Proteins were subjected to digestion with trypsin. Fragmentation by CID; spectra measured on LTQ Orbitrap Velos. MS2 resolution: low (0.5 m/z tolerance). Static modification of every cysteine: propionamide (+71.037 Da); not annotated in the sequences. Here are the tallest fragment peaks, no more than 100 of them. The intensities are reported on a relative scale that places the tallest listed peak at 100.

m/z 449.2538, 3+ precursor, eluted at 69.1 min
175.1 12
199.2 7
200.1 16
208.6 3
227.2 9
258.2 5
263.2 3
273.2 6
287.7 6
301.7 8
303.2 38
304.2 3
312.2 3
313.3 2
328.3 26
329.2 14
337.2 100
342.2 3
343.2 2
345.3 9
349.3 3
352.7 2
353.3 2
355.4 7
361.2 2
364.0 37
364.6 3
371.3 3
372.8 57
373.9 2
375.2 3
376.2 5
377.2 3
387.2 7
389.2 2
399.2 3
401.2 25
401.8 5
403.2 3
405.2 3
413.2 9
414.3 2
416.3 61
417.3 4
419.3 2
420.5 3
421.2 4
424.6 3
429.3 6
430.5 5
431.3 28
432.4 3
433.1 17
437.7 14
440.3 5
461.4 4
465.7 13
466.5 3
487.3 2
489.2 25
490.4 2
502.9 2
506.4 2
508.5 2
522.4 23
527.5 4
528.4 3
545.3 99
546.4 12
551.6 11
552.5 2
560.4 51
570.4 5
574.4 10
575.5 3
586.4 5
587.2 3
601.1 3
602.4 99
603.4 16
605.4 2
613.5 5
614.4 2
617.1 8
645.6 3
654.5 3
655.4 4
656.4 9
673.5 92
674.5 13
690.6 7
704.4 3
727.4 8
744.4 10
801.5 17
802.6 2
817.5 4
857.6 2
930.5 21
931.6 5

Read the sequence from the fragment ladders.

The precursor at m/z 449.2538 with charge 3+ has a neutral mass of 1344.740 Da.

y fragments, read from the C-terminus, starting with one water and one proton (19.018):
y1 175.1: +156.1 = R
y2 303.2: +128.1 = K/Q
y3 416.3: +113.1 = L/I
y4 545.3: +129.0 = E
y6 744.4: +199.1 = perhaps A + K/Q (order unknown)
y7 857.6: +113.2 = L/I
The last y ion falls 488.1 short of MH+, which corresponds to a stretch of undetermined residues

b series from the N-terminal end, starting value H+ (1.007):
b2 227.2: +226.2 = perhaps E + P, or L/I + L/I (order unknown)
b3 342.2: +115.0 = D
b4 489.2: +147.0 = F
b5 602.4: +113.2 = L/I
b7 801.5: +199.1 = perhaps A + K/Q (order unknown)
b8 930.5: +129.0 = E
MH+ - H2O - last b ion: 397.2 = a stretch of undetermined residues

Putting the steps together: {226.2}DFL{199.1}EL(K/Q)R. This is not a full sequence. L stands for leucine or isoleucine, which have the same mass.

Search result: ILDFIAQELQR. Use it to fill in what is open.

226.2: IL, 226.168 by calculation
199.1: AQ, 199.096 by calculation
The whole peptide comes to 1344.740 Da, against 1344.740 measured.

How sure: very strong, 99%
Explained peaks:
- y_1, 175.1
- a_2, 199.2
- b_2, 227.2
- b_5^2, 301.7
- y_2, 303.2
- b_6-18^2 or y_5-18^2, 328.3
- y_5^2 or b_6^2, 337.2
- b_3, 342.2
- y_6^2, 372.8
- b_7^2, 401.2
- y_3, 416.3
- y_3+i, 417.3
- b_8^2, 465.7
- b_4, 489.2
- b_9^2, 522.4
- y_4, 545.3
- y_4+i, 546.4
- y_9-18^2, 551.6
- y_9^2, 560.4
- b_5, 602.4
- b_5+i, 603.4
- b_6 or y_5, 673.5
- y_6-17, 727.4
- y_6, 744.4
- b_7, 801.5
- b_7+i, 802.6
- y_7, 857.6
- b_8, 930.5
- b_8+i, 931.6